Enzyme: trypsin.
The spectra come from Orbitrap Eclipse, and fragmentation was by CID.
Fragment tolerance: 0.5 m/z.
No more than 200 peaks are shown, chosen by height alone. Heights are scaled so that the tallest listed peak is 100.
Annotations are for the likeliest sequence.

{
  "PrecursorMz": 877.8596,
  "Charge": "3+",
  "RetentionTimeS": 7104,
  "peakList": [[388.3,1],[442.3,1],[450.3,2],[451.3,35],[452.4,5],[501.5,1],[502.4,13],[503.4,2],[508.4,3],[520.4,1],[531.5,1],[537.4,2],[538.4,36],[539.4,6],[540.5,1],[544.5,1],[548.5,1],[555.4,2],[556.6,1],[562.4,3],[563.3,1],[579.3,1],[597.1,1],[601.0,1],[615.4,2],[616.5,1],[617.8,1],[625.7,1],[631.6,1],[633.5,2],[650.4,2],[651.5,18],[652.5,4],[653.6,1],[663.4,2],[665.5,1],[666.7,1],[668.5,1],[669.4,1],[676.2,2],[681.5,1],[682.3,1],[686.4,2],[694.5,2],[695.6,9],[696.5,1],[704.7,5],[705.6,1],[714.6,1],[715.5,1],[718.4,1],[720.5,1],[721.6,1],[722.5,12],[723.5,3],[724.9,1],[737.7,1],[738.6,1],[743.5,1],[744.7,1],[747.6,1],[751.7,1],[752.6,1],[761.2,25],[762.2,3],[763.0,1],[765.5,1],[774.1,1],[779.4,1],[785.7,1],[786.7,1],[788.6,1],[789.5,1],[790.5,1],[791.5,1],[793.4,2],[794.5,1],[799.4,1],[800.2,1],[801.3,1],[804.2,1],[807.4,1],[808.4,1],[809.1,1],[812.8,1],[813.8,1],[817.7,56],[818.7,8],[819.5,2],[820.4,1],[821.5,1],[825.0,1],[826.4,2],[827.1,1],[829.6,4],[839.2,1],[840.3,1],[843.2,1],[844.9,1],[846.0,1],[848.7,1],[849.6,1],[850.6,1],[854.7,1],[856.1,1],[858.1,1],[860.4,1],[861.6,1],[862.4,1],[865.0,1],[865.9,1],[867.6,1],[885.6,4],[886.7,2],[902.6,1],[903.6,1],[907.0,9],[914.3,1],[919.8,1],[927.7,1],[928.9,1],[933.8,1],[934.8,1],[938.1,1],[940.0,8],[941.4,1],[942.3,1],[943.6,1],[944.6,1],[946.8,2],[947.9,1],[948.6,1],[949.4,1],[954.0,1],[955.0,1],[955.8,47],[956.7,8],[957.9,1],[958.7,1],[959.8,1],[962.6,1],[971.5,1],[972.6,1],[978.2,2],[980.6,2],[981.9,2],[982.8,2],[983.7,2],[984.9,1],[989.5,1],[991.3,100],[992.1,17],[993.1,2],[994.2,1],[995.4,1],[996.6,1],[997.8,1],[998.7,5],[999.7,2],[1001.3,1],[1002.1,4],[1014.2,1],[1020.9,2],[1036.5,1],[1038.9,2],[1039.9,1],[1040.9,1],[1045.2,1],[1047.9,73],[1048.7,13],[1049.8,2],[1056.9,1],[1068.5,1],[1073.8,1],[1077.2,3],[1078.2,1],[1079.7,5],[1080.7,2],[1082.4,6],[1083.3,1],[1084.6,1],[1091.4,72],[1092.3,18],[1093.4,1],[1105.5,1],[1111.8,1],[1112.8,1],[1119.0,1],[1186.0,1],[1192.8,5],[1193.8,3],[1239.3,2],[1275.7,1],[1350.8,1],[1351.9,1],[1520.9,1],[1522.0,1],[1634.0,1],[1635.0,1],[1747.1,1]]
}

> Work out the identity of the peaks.
451.3 y(1) +K(+304.21) | 538.4 y(2) +S | 651.5 y(3) +L | 722.5 y(4) +A | 885.6 y(5) +Y | 998.7 y(6) +L | 562.4 b(3) +(+304.21)-TGV | 1079.7 b(8) | 1192.8 b(9) +L | 761.2 b(13)++ | 817.7 b(14)++ +I | 955.8 b(16)++ +LY | 991.3 b(17)++ +A | 1047.9 b(18)++ +L | 1091.4 b(19)++ +S | 633.5 y(3)-H2O | 695.6 b(12)-H2O++ | 1038.9 b(18)-H2O++ | 1082.4 b(19)-H2O++ | 452.4 y(1) iso1 | 539.4 y(2) iso1 | 563.3 b(3) iso1 | 652.5 y(3) iso1 | 723.5 y(4) iso1 | 886.7 y(5) iso1 | 999.7 y(6) iso1 | 1080.7 b(8) iso1 | 1193.8 b(9) iso1

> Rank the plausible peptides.
(+304.21)-TGVTGPYVLGTGLILYALSK(+304.21) (0.99)

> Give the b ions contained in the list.
b3, b8, b9, b13, b14, b16, b17, b18 and b19.

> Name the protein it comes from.
ATP synthase peripheral stalk subunit b, mitochondrial (ATP5PB, P24539), residues 71 to 90.

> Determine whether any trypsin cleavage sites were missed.
No, none.